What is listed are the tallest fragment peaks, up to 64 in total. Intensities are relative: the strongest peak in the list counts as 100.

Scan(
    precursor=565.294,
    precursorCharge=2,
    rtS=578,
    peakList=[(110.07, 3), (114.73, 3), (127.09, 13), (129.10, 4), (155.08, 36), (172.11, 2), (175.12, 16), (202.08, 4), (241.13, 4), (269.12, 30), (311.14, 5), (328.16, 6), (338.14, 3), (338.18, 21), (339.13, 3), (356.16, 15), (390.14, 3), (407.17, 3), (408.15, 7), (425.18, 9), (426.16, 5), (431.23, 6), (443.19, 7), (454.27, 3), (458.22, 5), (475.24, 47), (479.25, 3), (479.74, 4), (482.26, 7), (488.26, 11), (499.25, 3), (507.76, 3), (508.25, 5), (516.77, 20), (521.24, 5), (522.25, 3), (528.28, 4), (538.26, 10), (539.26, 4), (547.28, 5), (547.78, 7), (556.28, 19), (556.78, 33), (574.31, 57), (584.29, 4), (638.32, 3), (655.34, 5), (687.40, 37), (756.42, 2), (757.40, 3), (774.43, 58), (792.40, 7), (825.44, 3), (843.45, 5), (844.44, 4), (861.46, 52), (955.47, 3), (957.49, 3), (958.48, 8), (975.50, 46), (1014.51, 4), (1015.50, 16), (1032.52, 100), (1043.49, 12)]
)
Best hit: PGNSSIVHYR [confident, 99%]
Theoretical neutral mass: 1128.5676 Da
Share of listed intensity explained: 90%
Backbone bonds with an ion: 9 of 9
From protein: Large ribosomal subunit protein eL34 (rpl34e, Q6LZK0)
Observed mass: 1128.573 Da
Peptide ends: one end was not made by the enzyme
Stretches of unproven order: none
Peak annotations:
110.07	immonium H
127.09	a2+
155.08	b2+
175.12	y1+
202.08	internal NS
241.13	a3+
269.12	b3+
328.16	a4+
338.14	b4-H2O+
338.18	y2+
339.13	b4-NH3+
356.16	b4+
425.18	b5-H2O+
426.16	b5-NH3+
431.23	y7++
443.19	b5+
458.22	y3-NH3+
475.24	y3+
479.25	y8-H2O++
479.74	y8-NH3++
488.26	y8++
507.76	y9-H2O++
508.25	y9-NH3++
516.77	y9++
538.26	b6-H2O+
556.28	precursor-H2O++
556.78	precursor-NH3++
574.31	y4+
638.32	b7-NH3+
655.34	b7+
687.40	y5+
756.42	y6-H2O+
757.40	y6-NH3+
774.43	y6+
792.40	b8+
843.45	y7-H2O+
844.44	y7-NH3+
861.46	y7+
955.47	b9+
957.49	y8-H2O+
958.48	y8-NH3+
975.50	y8+
1014.51	y9-H2O+
1015.50	y9-NH3+
1032.52	y9+

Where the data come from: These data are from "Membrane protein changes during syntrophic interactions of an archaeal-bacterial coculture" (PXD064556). Organisms in this study: Nitratidesulfovibrio vulgaris str. Hildenborough and Methanococcus maripaludis S2. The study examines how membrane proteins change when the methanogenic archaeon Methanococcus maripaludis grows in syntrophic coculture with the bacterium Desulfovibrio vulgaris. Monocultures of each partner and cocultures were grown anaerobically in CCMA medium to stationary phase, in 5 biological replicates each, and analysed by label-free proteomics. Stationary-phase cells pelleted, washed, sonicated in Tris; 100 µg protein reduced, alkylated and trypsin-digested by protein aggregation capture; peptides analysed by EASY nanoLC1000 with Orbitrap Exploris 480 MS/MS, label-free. The sample: treatment: monoculture; material: whole cells; medium: CCMA medium, anaerobic, 37 °C; time: stationary phase. Digestion enzyme: trypsin. Setup: Orbitrap Exploris 480, HCD.